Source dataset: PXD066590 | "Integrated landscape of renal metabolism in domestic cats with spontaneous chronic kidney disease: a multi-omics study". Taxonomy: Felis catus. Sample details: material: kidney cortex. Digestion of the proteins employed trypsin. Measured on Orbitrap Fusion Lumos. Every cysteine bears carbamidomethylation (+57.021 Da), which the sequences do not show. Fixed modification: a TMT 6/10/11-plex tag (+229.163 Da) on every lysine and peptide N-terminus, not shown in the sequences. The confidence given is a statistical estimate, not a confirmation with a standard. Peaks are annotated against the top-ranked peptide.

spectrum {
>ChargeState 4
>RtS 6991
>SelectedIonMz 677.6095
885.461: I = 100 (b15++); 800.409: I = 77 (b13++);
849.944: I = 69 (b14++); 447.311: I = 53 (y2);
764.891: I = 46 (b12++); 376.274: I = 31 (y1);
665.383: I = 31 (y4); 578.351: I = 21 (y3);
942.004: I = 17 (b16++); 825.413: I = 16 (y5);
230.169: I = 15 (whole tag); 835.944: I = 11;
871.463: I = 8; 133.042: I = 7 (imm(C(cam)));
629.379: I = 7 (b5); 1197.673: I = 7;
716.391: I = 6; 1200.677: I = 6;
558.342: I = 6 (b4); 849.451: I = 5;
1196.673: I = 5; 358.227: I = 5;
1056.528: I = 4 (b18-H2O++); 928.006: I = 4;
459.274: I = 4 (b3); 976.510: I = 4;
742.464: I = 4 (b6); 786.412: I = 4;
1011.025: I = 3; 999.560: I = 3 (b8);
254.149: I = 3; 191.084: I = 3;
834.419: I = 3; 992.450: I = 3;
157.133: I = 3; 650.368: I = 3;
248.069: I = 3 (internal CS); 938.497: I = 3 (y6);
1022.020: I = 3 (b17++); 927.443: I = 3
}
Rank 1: SAAVALQEEREDAVALCSMAK
Reliability: high, 99%
Precursor mass error: +0.1 ppm
Cleavages seen: 14 of 20
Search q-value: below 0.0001
Source protein: Acyl-CoA dehydrogenase family member 8 (ACAD8, A0ABI7XAX1)
Species: Felis catus
Observed mass: 2706.409 Da